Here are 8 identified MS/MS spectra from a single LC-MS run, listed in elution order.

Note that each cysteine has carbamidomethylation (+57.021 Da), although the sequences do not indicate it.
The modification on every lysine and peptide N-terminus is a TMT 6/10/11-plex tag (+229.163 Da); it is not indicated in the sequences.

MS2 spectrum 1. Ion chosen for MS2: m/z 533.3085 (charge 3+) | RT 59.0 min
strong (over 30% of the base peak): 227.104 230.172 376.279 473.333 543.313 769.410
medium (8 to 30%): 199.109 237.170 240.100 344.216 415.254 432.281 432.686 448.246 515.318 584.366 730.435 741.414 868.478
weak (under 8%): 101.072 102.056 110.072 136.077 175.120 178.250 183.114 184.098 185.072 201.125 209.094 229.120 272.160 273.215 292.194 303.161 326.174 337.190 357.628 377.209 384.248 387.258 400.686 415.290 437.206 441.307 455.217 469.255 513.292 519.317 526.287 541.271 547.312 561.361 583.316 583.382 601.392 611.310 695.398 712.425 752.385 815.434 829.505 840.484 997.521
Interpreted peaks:
- 101.072: imm Q
- 102.056: imm E
- 199.109: internal PE-CO
- 201.125: internal EV-CO
- 209.094: internal PE-H2O
- 227.104: internal PE
- 229.120: internal EV
- 230.172: intact tag
- 237.170: y2++
- 326.174: internal PEV
- 344.216: b1
- 376.279: y1
- 387.258: a2
- 415.254: b2
- 455.217: internal PEVE
- 473.333: y2
- 515.318: a3
- 526.287: b3-NH3
- 543.313: b3
- 583.382: y3-H2O
- 584.366: y3-NH3
- 601.392: y3
- 712.425: y4-H2O
- 730.435: y4
- 741.414: a5
- 752.385: b5-NH3
- 769.410: b5
- 829.505: y5
- 840.484: a6
- 868.478: b6
- 997.521: b7
Candidate: NAQPEVEQPK (99%)

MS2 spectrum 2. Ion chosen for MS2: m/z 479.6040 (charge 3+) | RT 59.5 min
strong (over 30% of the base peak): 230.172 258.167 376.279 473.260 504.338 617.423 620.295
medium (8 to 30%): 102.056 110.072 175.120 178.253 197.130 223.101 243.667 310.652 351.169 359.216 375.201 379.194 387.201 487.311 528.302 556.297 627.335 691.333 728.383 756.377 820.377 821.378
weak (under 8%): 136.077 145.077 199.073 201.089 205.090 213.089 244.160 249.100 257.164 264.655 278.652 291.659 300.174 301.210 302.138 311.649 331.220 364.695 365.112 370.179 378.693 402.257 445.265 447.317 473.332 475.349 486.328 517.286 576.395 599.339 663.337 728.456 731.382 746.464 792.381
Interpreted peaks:
- 102.056: imm E
- 201.089: internal AE
- 230.172: intact tag
- 244.160: y2-NH3++
- 331.220: a1
- 359.216: b1
- 376.279: y1
- 445.265: a2
- 473.260: b2
- 486.328: y2-H2O
- 487.311: y2-NH3
- 504.338: y2
- 556.297: b3-CH4SO
- 617.423: y3
- 620.295: b3
- 627.335: b4-CH4SO
- 663.337: a4
- 691.333: b4
- 728.456: y4-H2O
- 746.464: y4
- 756.377: b5-CH4SO
- 792.381: a5
- 820.377: b5
- 821.378: b5 isotope
Candidate: ENM(ox)AEIQK (99%)

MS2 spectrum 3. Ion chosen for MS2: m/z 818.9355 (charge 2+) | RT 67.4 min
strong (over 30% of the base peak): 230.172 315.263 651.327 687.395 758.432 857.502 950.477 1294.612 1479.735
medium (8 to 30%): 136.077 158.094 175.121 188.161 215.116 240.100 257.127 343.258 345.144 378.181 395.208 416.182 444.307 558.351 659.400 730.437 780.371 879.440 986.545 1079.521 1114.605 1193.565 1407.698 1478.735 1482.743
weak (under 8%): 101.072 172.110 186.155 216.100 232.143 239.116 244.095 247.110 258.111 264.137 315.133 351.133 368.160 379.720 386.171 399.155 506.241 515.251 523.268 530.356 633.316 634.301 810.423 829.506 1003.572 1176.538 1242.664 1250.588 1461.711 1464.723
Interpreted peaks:
- 101.072: imm Q
- 136.077: imm Y
- 158.094: y1-NH3
- 175.121: y1
- 215.116: y2-NH3
- 216.100: internal TN
- 230.172: intact tag
- 232.143: y2
- 240.100: internal EQ-H2O
- 244.095: internal NE
- 257.127: internal QQ
- 258.111: internal EQ
- 315.133: internal NEA
- 315.263: a1
- 343.258: b1
- 345.144: internal TNE
- 368.160: internal EQQ-H2O
- 378.181: y3-NH3
- 386.171: internal EQQ
- 395.208: y3
- 416.182: internal TNEA
- 444.307: b2
- 506.241: y4-NH3
- 523.268: y4
- 530.356: a3
- 558.351: b3
- 634.301: y5-NH3
- 651.327: y5
- 659.400: a4
- 687.395: b4
- 730.437: a5
- 758.432: b5
- 780.371: y6
- 810.423: parent-NH3++
- 829.506: a6
- 857.502: b6
- 879.440: y7
- 950.477: y8
- 986.545: b7
- 1079.521: y9
- 1114.605: b8
- 1176.538: y10-NH3
- 1193.565: y10
- 1242.664: b9
- 1294.612: y11
Candidate: ITNEAVEQQYGR (99%)

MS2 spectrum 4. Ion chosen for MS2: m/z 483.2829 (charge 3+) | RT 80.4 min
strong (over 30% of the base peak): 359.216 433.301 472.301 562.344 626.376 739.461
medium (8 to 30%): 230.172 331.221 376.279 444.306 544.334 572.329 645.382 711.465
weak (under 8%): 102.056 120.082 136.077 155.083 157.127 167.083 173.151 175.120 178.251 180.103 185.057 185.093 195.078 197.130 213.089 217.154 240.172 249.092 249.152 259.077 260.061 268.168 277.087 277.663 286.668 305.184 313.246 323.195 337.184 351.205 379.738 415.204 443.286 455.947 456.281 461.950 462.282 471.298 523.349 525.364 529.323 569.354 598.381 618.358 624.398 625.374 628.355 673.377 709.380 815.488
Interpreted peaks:
- 102.056: imm E
- 155.083: internal PG
- 217.154: y2++
- 230.172: intact tag
- 249.092: internal M(ox)E-CO
- 259.077: internal M(ox)E-H2O
- 268.168: internal IPG
- 277.087: internal M(ox)E
- 331.221: a1
- 359.216: b1
- 376.279: y1
- 415.204: internal PGLM(ox)
- 433.301: y2
- 444.306: a2
- 461.950: parent-CH4SO+++
- 472.301: b2
- 544.334: y3-H2O
- 562.344: y3
- 569.354: b3
- 598.381: a4
- 626.376: b4
- 645.382: y4-CH4SO
- 709.380: y4
- 711.465: a5
- 739.461: b5
- 815.488: y6-CH4SO
Candidate: EIPGLM(ox)EGK (99%)

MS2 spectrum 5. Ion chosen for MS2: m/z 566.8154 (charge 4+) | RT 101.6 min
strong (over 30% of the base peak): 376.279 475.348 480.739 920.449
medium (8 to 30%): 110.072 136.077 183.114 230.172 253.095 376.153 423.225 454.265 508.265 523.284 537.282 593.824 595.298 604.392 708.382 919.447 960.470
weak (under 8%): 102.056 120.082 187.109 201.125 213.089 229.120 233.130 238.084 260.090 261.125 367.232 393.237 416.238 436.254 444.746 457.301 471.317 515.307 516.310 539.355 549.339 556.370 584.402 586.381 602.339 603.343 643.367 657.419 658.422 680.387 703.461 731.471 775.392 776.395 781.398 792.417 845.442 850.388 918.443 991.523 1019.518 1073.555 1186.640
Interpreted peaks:
- 102.056: imm E
- 110.072: imm H
- 136.077: imm Y
- 183.114: internal SI-H2O
- 201.125: internal SI
- 229.120: internal DI
- 230.172: intact tag
- 233.130: internal PY-CO
- 253.095: internal HD
- 261.125: internal PY
- 376.153: internal PYD
- 376.279: y1
- 393.237: b1
- 423.225: b5++
- 475.348: y2
- 480.739: b6++
- 508.265: b2
- 537.282: b7++
- 586.381: y3-H2O
- 593.824: b8++
- 595.298: b3
- 604.392: y3
- 680.387: a4
- 703.461: y4
- 708.382: b4
- 781.398: b11++
- 845.442: b5
- 960.470: b6
- 1073.555: b7
- 1186.640: b8
Candidate: YDSIHDILPYDVEVK (99%)

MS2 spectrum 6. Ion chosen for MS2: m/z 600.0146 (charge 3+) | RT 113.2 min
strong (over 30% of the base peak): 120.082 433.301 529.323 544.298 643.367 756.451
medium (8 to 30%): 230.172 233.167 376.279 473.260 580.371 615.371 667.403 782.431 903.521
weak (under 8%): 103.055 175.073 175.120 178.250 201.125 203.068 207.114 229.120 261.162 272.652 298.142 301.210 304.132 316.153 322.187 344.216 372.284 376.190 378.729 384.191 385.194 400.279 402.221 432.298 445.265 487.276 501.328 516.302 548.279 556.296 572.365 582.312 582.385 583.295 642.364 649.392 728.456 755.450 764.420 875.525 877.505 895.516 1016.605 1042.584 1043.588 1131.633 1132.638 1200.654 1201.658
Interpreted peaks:
- 120.082: imm F
- 175.073: internal DS-CO
- 201.125: internal ID-CO
- 203.068: internal DS
- 229.120: internal ID
- 230.172: intact tag
- 233.167: internal IF-CO
- 261.162: internal IF
- 298.142: internal IDS-H2O
- 316.153: internal IDS
- 344.216: b1
- 376.190: internal FID
- 376.279: y1
- 433.301: y2
- 445.265: a2
- 473.260: b2
- 516.302: a3
- 544.298: b3
- 580.371: y3
- 615.371: a4
- 643.367: b4
- 649.392: y4-H2O
- 667.403: y4
- 728.456: a5
- 756.451: b5
- 764.420: y5-H2O
- 782.431: y5
- 875.525: a6
- 877.505: y6-H2O
- 895.516: y6
- 903.521: b6
- 1016.605: b7
- 1042.584: y7
- 1043.588: y7 isotope
- 1131.633: b8
- 1132.638: b8 isotope
- 1200.654: b9-H2O
- 1201.658: b9-H2O isotope
Candidate: NEAVIFIDSFGK (99%)

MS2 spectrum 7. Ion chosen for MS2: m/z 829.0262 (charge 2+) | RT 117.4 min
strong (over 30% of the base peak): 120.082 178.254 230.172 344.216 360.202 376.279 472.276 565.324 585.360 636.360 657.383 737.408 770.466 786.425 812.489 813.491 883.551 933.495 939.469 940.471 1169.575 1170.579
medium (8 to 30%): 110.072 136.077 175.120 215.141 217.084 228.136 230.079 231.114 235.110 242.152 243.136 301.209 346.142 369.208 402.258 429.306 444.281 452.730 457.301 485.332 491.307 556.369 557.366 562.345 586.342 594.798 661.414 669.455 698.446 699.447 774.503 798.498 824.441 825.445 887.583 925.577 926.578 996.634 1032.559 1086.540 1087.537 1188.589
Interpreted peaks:
- 230.172: intact tag
- 344.216: b1
- 376.279: y1
- 429.306: a2
- 457.301: b2
- 491.307: y2
- 562.345: y3
- 586.342: b3
- 657.383: b4
- 661.414: y4
- 770.466: b5
- 774.503: y5
- 883.551: b6
- 887.583: y6
- 996.634: b7
Candidate: NLEALLIVADK (99%)

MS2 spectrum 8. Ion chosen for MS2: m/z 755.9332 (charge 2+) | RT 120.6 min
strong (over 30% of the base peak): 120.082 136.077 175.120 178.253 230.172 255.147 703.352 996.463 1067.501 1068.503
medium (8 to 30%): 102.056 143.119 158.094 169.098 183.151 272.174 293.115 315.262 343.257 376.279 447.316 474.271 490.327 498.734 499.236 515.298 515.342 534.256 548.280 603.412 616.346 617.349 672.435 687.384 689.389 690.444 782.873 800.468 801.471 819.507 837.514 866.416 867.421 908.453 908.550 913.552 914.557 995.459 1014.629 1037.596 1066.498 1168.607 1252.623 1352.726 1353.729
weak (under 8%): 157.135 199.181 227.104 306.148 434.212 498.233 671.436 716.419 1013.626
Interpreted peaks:
- 102.056: imm E
- 120.082: imm F
- 158.094: y1-NH3
- 175.120: y1
- 230.172: intact tag
- 306.148: internal SFA
- 315.262: a1
- 343.257: b1
- 474.271: y4
- 490.327: b2
- 603.412: b3
- 672.435: b4-H2O
- 690.444: b4
- 819.507: b5-H2O
- 837.514: b5
- 908.453: y8
- 908.550: b6
- 1037.596: b7
- 1168.607: y10
Candidate: IFISFAELADR (99%)

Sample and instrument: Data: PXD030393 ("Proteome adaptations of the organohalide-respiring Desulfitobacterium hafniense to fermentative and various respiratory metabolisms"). Sampled organism(s): Desulfitobacterium hafniense DCB-2. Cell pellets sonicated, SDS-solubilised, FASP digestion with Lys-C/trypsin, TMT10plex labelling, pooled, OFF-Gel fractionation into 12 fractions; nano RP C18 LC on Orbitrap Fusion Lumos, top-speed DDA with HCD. Conditions of this sample: strain: DCB-2; material: cells; extract: OFF-Gel peptide fraction; fraction: 01. Peptides were generated by digestion with trypsin. MS instrument: Orbitrap Fusion Lumos | fragmentation: HCD.